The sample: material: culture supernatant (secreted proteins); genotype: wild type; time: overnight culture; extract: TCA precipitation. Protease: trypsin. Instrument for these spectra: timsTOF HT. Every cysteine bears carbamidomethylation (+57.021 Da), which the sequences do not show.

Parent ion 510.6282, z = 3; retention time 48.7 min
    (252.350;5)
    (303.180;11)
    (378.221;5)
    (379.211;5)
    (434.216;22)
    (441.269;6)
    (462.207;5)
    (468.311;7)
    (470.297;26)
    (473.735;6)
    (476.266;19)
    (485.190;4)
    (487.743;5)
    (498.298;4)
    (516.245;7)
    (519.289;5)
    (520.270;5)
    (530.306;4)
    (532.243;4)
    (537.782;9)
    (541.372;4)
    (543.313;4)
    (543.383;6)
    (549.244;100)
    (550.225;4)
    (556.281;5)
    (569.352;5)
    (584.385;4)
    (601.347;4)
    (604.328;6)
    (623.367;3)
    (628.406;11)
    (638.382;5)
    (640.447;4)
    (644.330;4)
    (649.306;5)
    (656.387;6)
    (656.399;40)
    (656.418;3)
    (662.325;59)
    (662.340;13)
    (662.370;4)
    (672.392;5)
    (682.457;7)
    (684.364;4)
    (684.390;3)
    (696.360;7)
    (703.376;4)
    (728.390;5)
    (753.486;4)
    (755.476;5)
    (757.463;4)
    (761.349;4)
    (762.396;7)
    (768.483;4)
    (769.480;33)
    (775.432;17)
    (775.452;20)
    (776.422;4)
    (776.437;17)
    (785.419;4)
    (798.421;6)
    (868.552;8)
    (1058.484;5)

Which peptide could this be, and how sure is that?
1. SVIKN[Deamidated]IIVLDMAGR - 98%

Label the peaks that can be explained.
303.180  y3
434.216  y4
441.269  int(N[Deamidated]IIV)
470.297  int(IKN[Deamidated]I)
543.313  b5
549.244  y5
628.406  a6
638.382  b6-18
644.330  y6-18
656.399  b6
662.325  y6
672.392  y12(2+)
769.480  b7
868.552  b8

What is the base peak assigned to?
mz=549.244; ion=y5; description=the last 5 residues (DMAGR), charge 1+

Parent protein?
T9SS C-terminal target domain-containing protein (D1632_11970, A0A3M7L6I6), residues 386 to 399.